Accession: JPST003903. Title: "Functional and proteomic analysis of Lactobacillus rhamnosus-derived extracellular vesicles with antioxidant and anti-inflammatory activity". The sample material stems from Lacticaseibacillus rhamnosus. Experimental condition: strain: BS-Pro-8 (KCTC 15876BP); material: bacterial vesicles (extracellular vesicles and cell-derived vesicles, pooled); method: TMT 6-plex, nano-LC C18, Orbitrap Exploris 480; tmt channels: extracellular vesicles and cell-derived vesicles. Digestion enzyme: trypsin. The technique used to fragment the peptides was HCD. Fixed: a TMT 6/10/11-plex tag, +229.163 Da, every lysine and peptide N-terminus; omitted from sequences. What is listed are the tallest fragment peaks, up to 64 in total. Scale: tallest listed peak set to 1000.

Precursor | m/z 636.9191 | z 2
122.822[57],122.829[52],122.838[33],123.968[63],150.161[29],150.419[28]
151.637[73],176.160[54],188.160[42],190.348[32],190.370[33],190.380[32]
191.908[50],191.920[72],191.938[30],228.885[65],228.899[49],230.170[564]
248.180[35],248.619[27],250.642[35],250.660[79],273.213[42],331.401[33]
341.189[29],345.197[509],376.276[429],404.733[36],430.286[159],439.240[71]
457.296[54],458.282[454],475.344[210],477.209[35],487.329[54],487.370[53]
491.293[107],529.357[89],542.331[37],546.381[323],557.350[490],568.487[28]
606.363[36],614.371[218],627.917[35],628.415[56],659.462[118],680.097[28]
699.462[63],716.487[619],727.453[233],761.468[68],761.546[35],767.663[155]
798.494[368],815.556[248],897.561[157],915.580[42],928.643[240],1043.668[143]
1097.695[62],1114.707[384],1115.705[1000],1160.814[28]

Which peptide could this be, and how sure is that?
DLVGLAVK 99%

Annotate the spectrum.
376.28 (y1), 475.34 (y2), 546.38 (y3), 659.46 (y4), 716.49 (y5), 815.56 (y6), 928.64 (y7), 345.20 (b1), 458.28 (b2), 557.35 (b3), 614.37 (b4), 727.45 (b5), 798.49 (b6), 897.56 (b7), 699.46 (y5-NH3), 430.29 (a2), 529.36 (a3), 627.92 (precursor-H2O++), 230.17 (cleaved tag)

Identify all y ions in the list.
y1, y2, y3, y4, y5, y6 and y7.

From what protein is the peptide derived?
6-phosphogluconate dehydrogenase, decarboxylating (CYJ91_00845, A0AAP8J1E1), residues 408 to 415 (shared; other genes: 1).

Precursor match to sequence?
m/z calculated: 636.9182. Resulting error: +1.4 ppm.

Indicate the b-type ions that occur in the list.
b1, b2, b3, b4, b5, b6 and b7.